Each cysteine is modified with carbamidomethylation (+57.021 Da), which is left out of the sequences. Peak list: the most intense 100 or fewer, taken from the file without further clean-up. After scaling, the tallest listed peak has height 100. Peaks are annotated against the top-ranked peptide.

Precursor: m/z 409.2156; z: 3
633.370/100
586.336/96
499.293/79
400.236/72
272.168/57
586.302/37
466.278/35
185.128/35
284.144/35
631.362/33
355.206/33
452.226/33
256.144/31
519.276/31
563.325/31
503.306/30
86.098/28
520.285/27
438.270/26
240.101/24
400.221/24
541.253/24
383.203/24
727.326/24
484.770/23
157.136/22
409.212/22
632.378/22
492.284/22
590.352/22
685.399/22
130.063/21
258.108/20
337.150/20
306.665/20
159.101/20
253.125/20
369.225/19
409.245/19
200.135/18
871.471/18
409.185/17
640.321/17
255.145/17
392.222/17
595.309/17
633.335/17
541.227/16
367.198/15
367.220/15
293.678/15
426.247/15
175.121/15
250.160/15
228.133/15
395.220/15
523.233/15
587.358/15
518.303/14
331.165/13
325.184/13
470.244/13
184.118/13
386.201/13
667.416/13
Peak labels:
175.121 → y1 +R
272.168 → y2 +P
400.236 → y3 +Q
499.293 → y4 +V
586.336 → y5 +S
685.399 → y6 +V
871.471 → y7 +W
484.770 → y8++ +P
258.108 → b2 +EQ
640.321 → b5 +PWV
727.326 → b6 +S
255.145 → y2-NH3
383.203 → y3-NH3
240.101 → b2-H2O
337.150 → b3-H2O
523.233 → b4-H2O
409.212 → parent+++
325.184 → int(VQP)
470.244 → int(PWVS)
Proposed sequence: EQPWVSVQPR, probability 99%
PTMs: none
Formula: C55H84N16O16
Theoretical neutral mass: 1224.6251 Da
Protein: Cytoplasmic dynein 1 heavy chain 1 (DYNC1H1, Q14204)
Organism: Homo sapiens
Residues whose order the peaks leave open: E1-Q2

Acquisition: The sample originates from Homo sapiens. Sample details: strain: 201B7 induced pluripotent stem cell line (passage 32); material: cell lysate tryptic digest. The enzyme used for digestion was trypsin. Instrument of acquisition: TripleTOF 5600.